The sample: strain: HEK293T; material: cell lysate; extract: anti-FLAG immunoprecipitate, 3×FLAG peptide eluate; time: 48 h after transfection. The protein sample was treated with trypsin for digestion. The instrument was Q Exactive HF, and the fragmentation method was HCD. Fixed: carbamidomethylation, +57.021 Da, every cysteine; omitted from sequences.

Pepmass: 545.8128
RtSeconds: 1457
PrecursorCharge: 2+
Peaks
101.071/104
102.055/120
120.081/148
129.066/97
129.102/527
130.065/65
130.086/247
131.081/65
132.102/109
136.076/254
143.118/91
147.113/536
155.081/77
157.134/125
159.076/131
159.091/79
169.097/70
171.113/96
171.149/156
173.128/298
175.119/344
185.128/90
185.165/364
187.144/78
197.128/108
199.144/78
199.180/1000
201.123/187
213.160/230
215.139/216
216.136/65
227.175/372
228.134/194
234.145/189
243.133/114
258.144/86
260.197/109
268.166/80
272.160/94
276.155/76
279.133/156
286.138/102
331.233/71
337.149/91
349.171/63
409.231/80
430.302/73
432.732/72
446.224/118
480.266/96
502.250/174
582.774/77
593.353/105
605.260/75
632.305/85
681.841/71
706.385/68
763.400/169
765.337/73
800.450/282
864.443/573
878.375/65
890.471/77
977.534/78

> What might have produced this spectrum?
{"ILTGEM(+15.99)VAIK": "firm"}

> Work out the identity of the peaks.
102.055 is immonium E, 129.102 is y1-18, 130.086 is y1-17, 147.113 is y1, 199.180 is a2, 227.175 is b2, 260.197 is y2, 272.160 is int LTG, 331.233 is y3, 430.302 is y4, 432.732 is y8^2, 480.266 is y9-18^2, 706.385 is y6, 763.400 is y7, 800.450 is y8-64, 864.443 is y8, 977.534 is y9

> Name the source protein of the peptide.
Maternal embryonic leucine zipper kinase (MELK, Q14680), residues 31 to 40.